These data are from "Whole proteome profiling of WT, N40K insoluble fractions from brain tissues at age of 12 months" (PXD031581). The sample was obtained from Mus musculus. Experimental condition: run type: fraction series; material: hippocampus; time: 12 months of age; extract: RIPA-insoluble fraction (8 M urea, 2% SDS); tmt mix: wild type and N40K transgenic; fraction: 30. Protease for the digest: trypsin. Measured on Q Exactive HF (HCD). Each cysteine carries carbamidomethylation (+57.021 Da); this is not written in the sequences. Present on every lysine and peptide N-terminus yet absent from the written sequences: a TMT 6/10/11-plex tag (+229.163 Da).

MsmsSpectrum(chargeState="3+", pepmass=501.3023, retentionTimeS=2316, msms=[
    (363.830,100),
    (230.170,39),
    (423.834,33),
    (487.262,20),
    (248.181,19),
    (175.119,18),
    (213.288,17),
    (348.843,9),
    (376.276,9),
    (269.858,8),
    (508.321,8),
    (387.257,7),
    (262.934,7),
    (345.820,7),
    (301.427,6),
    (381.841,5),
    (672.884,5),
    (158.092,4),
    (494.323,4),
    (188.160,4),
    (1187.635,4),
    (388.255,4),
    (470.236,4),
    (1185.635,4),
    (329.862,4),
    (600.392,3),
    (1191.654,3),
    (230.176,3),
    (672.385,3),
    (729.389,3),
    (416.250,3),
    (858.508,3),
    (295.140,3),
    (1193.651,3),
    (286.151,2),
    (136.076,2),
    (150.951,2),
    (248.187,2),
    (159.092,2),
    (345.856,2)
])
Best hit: WKLEPSQR - 98%
PTMs: only the fixed ones | Elemental formula: C63[13C]8H114N16[15N]2O17 | Calculated monoisotopic mass: 1500.8818 Da | Backbone bonds with an ion: 4 of 7 | Protein: Voltage-dependent calcium channel beta subunit-associated regulatory protein (Cbarp, Q66L44) | Protein's organism: Mus musculus | Observed mass: 1500.885 Da | Residues the ladder does not order: L3-E4, P5-Q7
Annotation:
- 158.092: y1-NH3
- 159.092: imm. W
- 175.119: y1
- 230.170: whole tag
- 286.151: y2-NH3
- 387.257: b2 2+
- 388.255: a1
- 416.250: b1
- 470.236: y4-NH3
- 487.262: y4
- 508.321: b4 2+
- 729.389: y6